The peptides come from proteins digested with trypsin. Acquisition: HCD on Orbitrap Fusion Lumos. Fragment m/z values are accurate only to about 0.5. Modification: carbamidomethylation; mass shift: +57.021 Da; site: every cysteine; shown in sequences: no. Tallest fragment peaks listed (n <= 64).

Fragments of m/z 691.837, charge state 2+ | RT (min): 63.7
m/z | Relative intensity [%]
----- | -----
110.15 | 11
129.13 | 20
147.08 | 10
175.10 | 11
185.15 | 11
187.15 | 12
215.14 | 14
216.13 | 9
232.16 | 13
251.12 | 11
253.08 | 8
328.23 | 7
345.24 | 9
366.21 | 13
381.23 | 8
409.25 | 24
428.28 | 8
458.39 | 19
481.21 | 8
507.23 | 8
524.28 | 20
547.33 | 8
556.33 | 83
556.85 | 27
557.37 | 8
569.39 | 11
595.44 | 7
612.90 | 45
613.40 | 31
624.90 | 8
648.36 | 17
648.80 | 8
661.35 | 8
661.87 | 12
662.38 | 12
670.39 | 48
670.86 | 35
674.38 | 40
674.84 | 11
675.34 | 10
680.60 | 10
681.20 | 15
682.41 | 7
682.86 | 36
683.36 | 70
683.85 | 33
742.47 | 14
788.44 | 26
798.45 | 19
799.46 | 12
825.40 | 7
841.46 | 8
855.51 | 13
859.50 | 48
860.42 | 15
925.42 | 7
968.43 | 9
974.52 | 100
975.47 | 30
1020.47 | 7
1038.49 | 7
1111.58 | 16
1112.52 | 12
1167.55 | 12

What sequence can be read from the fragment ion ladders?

Precursor m/z 691.837, charge 2+, neutral mass 1381.659 Da.

y series read C-terminus first; origin at water plus a proton (19.018):
y1 175.10: +156.08 = R
y2 232.16: +57.06 = G
y3 345.24: +113.08 = L/I
y4 458.39: +113.15 = L/I
y6 674.38: +215.99 = tentatively D + T, or E + S, order unknown
y7 788.44: +114.06 = N
y8 859.50: +71.06 = A
y9 974.52: +115.02 = D
y10 1111.58: +137.06 = H
From the final y ion to the whole peptide (MH+): 271.09 = tentatively D + R, order unknown

b ions, from the N-terminus, starting at a proton (1.007):
b 409.25: +408.24 = a stretch of undetermined residues
b 524.28: +115.03 = D
b 595.44: +71.16 = A
b 925.42: +329.98 = a stretch of undetermined residues
b 1038.49: +113.07 = L/I
From the final b ion to the full peptide (MH+, water subtracted): 326.17 = a gap consistent with Y + Y

Result: (271.09 Da)HDAN(215.99 Da)LLGR, incomplete where a mass is shown. Read L as L or I.

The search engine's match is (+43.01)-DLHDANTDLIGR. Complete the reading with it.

271.09: (+43.01)-DL, 271.117 by calculation
215.99: TD, 216.075 by calculation
Peptide mass: 1381.659 Da (calculated).

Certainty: strong, 85%
Ion assignments: 175.10 [y1], 232.16 [y2], 345.24 [y3], 458.39 [y4], 674.38 [y6], 788.44 [y7], 859.50 [y8], 974.52 [y9], 1111.58 [y10], 612.90 [y11^2+], 409.25 [b3], 524.28 [b4], 595.44 [b5], 925.42 [b8], 1038.49 [b9], 215.14 [y2-NH3], 328.23 [y3-NH3], 841.46 [y8-H2O], 547.33 [y10-H2O^2+], 507.23 [b4-NH3], 1020.47 [b9-H2O], 381.23 [a3], 556.33 [y10^2+ or y5-NH3], 682.86 [precursor-H2O^2+], 110.15 [imm. H], 860.42 [y8 isotope], 975.47 [y9 isotope], 1112.52 [y10 isotope]